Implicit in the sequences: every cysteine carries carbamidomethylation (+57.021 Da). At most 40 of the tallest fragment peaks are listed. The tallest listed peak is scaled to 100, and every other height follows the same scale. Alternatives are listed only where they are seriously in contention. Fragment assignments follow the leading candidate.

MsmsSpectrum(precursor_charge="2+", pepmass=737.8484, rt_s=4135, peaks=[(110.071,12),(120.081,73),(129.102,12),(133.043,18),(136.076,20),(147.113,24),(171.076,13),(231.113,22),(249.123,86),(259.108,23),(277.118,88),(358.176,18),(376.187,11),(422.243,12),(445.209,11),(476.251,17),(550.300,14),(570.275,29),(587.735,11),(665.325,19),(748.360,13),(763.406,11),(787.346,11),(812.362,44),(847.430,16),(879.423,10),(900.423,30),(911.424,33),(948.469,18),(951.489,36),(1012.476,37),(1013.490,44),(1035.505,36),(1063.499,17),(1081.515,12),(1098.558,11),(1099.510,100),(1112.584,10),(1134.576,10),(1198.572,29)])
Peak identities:
120.081 F immonium
129.102 y1-H2O
147.113 y1
249.123 a2
259.108 b2-H2O
277.118 b2
358.176 b3-H2O
376.187 b3
422.243 y3
445.209 b4-H2O
550.300 y4
665.325 y5
748.360 y6-CH4SO
812.362 y6
847.430 y7-CH4SO
911.424 y7
1012.476 y8
1035.505 y9-CH4SO
1099.510 y9
1134.576 y10-CH4SO
1198.572 y10
Call: EFVSTVM(ox)DQFQK (confidence 0.99)
Molecular formula: C65H99N15O22S
Calculated mass: 1473.6810 Da
Matched intensity: 67%
Order not fixed by the main ion series: E1-F2, F10-Q11

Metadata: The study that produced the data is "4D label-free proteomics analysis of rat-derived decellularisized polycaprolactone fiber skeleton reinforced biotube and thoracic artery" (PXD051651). The sample is from Rattus norvegicus. Sample conditions: material: decellularized polycaprolactone fiber reinforced biotube. enzyme=trypsin. Instrument: Orbitrap Fusion; fragmentation: HCD.